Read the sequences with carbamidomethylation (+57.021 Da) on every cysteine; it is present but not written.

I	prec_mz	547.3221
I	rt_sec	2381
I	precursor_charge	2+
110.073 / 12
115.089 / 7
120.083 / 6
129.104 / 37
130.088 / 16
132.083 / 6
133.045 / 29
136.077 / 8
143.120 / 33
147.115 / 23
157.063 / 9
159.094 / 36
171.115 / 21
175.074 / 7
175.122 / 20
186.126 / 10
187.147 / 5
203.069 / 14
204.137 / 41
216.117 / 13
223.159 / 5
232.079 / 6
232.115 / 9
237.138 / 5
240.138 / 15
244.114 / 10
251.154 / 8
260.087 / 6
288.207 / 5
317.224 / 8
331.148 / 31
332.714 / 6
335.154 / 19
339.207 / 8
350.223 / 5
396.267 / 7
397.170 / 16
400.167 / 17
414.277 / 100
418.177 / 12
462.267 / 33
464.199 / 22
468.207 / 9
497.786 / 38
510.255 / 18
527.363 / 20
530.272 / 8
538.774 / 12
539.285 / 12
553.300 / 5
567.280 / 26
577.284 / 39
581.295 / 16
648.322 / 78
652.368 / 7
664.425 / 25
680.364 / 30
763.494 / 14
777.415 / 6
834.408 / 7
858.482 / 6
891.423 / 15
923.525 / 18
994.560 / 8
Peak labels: [(147.115, "y(1)"), (204.137, "y(2)"), (317.224, "y(3)"), (414.277, "y(4)"), (527.363, "y(5)"), (664.425, "y(6)"), (332.714, "y(6)(2+)"), (763.494, "y(7)"), (923.525, "y(8)"), (462.267, "y(8)(2+)"), (994.560, "y(9)"), (497.786, "y(9)(2+)"), (171.115, "b(2)"), (331.148, "b(3)"), (567.280, "b(5)"), (680.364, "b(6)"), (777.415, "b(7)"), (129.104, "y(1)-H2O"), (130.088, "y(1)-NH3"), (186.126, "y(2)-H2O"), (396.267, "y(4)-H2O"), (143.120, "a(2)"), (539.285, "a(5)"), (652.368, "a(6)"), (223.159, "internal HI-CO"), (232.079, "internal AC"), (237.138, "internal VH"), (251.154, "internal HI"), (350.223, "internal VHI"), (397.170, "internal CVH"), (468.207, "internal ACVH"), (510.255, "internal CVHI"), (110.073, "imm H"), (133.045, "imm C(cam)")]
Possible peptides:
1. VACVHIPLGK (99%)
Mods: only the fixed ones | Elemental formula: C49H84N14O12S | Monoisotopic mass: 1092.6114 Da | Explained intensity: 61% | Bonds covered: 9 of 9 | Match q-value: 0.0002 | Source protein: Free methionine-(R)-sulfoxide reductase (msrC, A0A1D2K8K0) | Protein positions: 64-73 | Organism: Brochothrix thermosphacta | Neutral mass: 1092.630 Da | Order taken from the database: none

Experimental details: Conditions of this sample: material: bacterial cells; medium: meat simulation medium; time: exponential growth phase. Proteins were digested with trypsin. Which instrument and fragmentation? Q Exactive HF-X and HCD.